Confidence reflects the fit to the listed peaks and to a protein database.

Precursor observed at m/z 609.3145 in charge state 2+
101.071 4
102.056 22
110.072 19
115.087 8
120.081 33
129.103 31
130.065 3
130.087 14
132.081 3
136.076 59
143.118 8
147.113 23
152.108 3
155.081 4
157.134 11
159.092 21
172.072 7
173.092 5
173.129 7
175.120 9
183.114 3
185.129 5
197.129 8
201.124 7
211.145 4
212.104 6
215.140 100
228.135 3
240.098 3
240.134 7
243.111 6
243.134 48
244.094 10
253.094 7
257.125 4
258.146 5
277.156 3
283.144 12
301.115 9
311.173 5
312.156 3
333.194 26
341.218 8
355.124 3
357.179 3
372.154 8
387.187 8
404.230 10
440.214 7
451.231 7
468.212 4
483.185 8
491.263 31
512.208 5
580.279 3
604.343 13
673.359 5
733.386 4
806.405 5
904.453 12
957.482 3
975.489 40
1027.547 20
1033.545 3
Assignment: LEAGNELSAWK (99%)
Modifications: none
Elemental formula: C54H84N14O18
Precursor mass error: +4.6 ppm
Cleavages seen: 8 of 10
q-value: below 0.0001
Observed mass: 1216.614 Da
Interpreted peaks: {"215.140": "a2", "243.134": "b2", "975.489": "y9", "491.263": "y4", "129.103": "y1-H2O", "333.194": "y2", "147.113": "y1", "102.056": "imm(E)", "159.092": "imm(W)", "130.087": "y1-NH3", "604.343": "y5", "904.453": "y8", "244.094": "int(NE)", "404.230": "y3", "301.115": "int(GNE)", "372.154": "int(EAGN)", "201.124": "int(LS)", "172.072": "int(GN)", "173.129": "int(LS-CO)", "243.111": "int(AGN)", "733.386": "y6", "468.212": "b5-NH3", "183.114": "int(LS-H2O)", "957.482": "y9-H2O", "357.179": "int(NEL)"}

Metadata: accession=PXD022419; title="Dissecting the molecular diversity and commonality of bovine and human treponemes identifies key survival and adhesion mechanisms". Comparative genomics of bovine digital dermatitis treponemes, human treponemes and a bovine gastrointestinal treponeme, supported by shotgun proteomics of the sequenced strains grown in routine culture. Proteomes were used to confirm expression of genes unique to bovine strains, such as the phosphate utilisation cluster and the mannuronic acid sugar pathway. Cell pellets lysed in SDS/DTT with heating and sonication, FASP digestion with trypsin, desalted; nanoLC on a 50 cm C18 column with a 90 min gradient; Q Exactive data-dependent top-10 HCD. Sample conditions: material: cell pellet. The proteins underwent trypsin digestion. The instrument used was Q Exactive.